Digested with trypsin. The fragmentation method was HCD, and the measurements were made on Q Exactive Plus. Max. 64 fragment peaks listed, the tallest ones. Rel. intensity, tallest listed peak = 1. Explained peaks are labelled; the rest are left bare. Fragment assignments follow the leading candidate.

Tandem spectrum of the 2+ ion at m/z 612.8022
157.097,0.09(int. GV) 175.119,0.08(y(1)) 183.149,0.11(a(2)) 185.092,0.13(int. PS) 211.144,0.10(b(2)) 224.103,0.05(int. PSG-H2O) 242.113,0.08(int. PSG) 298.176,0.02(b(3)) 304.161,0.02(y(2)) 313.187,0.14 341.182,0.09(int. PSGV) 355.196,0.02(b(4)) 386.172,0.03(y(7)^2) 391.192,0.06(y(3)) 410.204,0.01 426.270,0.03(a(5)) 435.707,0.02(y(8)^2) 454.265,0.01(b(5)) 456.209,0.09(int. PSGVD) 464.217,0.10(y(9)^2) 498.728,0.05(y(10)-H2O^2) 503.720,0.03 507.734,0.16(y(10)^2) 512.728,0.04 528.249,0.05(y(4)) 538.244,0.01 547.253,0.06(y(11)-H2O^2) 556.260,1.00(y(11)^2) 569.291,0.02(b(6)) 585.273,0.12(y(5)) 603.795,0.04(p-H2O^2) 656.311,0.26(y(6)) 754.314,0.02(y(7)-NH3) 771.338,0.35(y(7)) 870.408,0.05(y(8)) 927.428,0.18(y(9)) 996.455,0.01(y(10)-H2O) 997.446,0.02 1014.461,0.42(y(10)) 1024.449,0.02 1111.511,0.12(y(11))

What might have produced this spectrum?
IPSGVDAGHSER
Chance of being right: 99%
Next best: none found

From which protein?
Alpha-crystallin A chain (CRYAA, P02470), residues 146 to 157.